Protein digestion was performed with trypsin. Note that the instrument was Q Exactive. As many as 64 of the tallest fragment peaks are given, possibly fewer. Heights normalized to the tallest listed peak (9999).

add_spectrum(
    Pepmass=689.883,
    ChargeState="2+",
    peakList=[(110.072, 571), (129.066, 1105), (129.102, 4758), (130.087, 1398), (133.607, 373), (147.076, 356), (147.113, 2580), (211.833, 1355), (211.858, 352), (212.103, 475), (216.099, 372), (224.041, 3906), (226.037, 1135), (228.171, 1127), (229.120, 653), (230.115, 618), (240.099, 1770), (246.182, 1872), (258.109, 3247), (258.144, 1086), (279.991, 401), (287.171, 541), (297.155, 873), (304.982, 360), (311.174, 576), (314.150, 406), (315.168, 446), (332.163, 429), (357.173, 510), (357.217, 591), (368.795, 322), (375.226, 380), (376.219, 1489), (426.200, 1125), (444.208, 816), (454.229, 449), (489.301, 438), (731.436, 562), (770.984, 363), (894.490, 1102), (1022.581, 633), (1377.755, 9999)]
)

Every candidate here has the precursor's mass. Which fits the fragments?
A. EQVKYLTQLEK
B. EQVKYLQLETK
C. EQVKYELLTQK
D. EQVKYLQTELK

Answer: C
b and y ions that find a matching peak: 6 for A, 6 for B, 8 for C and 6 for D.

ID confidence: confident, 99%
Fragment assignments: 129.102 (y_1-H2O+), 130.087 (y_1-NH3+), 147.113 (y_1+), 230.115 (a_2+), 240.099 (b_2-H2O+), 258.109 (b_2+), 258.144 (y_2-NH3+), 357.173 (b_3+), 357.217 (y_6-H2O++), 376.219 (y_3+), 489.301 (y_4+), 731.436 (y_6+), 894.490 (y_7+), 1022.581 (y_8+)